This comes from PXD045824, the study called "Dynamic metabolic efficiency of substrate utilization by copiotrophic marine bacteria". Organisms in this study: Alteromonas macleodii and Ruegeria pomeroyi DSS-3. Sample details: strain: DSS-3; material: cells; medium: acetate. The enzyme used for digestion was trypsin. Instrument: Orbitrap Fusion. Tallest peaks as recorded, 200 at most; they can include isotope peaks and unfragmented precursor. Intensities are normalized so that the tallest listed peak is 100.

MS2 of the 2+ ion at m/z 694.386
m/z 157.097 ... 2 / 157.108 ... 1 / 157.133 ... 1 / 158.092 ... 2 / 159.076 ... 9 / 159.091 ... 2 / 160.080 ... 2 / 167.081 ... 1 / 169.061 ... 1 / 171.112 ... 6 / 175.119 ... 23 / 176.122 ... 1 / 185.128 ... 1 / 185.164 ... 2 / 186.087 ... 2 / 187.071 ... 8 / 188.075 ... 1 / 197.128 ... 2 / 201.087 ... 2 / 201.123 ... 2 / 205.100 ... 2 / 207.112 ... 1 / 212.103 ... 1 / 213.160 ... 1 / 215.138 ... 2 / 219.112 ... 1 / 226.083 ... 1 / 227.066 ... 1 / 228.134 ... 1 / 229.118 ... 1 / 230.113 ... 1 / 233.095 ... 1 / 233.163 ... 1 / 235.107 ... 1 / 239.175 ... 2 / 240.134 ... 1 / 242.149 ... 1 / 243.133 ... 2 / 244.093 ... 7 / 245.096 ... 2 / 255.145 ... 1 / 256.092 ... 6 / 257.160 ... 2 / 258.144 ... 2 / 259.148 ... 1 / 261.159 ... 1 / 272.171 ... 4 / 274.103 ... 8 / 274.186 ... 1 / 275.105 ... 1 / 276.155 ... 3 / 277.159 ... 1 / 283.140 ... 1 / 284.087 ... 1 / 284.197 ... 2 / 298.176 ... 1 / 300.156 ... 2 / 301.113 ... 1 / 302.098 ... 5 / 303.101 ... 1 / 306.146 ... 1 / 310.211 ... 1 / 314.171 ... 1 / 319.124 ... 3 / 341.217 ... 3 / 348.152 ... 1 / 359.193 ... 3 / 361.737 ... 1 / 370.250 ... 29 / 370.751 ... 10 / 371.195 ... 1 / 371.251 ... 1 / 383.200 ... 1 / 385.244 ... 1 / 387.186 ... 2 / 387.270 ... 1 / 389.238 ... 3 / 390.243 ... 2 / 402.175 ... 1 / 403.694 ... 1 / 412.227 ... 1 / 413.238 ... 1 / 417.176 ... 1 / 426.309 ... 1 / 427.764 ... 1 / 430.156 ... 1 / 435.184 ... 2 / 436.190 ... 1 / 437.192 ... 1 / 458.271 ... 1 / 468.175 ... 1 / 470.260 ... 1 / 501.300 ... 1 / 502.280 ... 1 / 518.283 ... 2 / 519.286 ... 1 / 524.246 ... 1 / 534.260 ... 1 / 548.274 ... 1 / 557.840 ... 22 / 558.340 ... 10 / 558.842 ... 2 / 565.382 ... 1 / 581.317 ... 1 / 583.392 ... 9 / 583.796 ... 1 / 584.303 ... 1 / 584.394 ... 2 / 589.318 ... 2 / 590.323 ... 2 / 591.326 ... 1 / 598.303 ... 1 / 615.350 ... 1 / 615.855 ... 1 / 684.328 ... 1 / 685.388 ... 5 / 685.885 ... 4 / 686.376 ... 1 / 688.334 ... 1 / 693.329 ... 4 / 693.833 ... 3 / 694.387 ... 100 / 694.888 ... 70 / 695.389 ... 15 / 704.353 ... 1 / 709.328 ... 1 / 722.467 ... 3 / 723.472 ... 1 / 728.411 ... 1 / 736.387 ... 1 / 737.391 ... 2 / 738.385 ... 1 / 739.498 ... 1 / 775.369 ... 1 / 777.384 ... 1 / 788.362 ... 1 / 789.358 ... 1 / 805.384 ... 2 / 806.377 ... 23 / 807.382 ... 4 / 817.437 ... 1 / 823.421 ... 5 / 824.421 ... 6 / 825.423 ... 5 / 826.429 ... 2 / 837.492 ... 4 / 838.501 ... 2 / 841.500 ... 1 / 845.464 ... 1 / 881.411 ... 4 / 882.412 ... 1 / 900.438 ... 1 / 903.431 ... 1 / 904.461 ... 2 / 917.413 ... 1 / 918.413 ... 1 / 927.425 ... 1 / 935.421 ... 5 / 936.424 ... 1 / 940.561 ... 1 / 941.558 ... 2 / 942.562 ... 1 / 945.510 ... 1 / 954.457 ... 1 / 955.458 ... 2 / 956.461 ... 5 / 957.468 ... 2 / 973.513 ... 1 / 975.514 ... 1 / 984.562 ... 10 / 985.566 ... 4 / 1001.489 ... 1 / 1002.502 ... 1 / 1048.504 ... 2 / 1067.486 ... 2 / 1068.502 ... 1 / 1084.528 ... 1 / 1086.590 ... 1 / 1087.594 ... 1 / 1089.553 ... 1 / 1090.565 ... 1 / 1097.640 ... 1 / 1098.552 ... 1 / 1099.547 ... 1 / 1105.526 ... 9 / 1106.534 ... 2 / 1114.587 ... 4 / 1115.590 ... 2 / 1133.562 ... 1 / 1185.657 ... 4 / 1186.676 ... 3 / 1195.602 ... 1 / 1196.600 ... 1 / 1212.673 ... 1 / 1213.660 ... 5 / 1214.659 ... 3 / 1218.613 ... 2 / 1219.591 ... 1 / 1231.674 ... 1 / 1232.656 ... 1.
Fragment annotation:
* 157.108 = y1-H2O
* 158.092 = y1-NH3
* 159.076 = b2
* 160.080 = b2+i
* 175.119 = y1
* 176.122 = y1+i
* 185.164 = int(VL-CO)
* 197.128 = int(PV)
* 201.123 = int(DI-CO)
* 213.160 = int(VL)
* 229.118 = int(DI)
* 233.163 = int(IF-CO)
* 256.092 = b3-H2O
* 257.160 = y2-NH3
* 261.159 = int(IF)
* 274.103 = b3
* 274.186 = y2
* 275.105 = b3+i
* 310.211 = int(PVL)
* 359.193 = a4
* 361.737 = y6-NH3²⁺
* 370.250 = y6²⁺
* 370.751 = y6²⁺+i
* 371.251 = y6²⁺+2i
* 387.186 = b4
* 387.270 = y3
* 427.764 = y7²⁺
* 501.300 = y8²⁺
* 534.260 = b5
* 557.840 = y9²⁺
* 558.340 = y9²⁺+i
* 558.842 = y9²⁺+2i
* 583.392 = y5
* 584.394 = y5+i
* 615.350 = y10²⁺
* 615.855 = y10²⁺+i
* 685.388 = precursor-H2O²⁺
* 685.885 = precursor-H2O²⁺+i
* 694.387 = precursor²⁺
* 694.888 = precursor²⁺+i
* 695.389 = precursor²⁺+2i
* 722.467 = y6-NH3
* 723.472 = y6-NH3+i
* 739.498 = y6
* 777.384 = a7
* 788.362 = b7-NH3
* 789.358 = b7-NH3+i
* 805.384 = b7
* 837.492 = y7-NH3
* 838.501 = y7-NH3+i
* 984.562 = y8-NH3
* 985.566 = y8-NH3+i
* 1086.590 = a10
* 1087.594 = a10+i
* 1097.640 = y9-NH3
* 1114.587 = b10
* 1115.590 = b10+i
* 1185.657 = a11
* 1212.673 = y10-NH3
* 1213.660 = b11
* 1214.659 = b11+i
Top candidate: ASDIFDRPVLVR (confidence 99%)
Modified residues: none
Chemical formula: C62H102N18O18
Cleavages seen: 9 of 11
Protein match: Endonuclease GajA/Old nuclease/RecF-like AAA domain-containing protein (SPO1693, Q5LSS3)
Species: Ruegeria pomeroyi
Precursor neutral mass: 1386.757 Da
Likely co-fragmented peptide: AVIGLEPGQSFDR, charge 2, m/z 694.86; its peaks: b2 171.112, b3 284.197, b4 341.217, y4 524.246, y6 709.328, y7 806.377, y8 935.421, y9 1048.504, y10 1105.526, y11 1218.613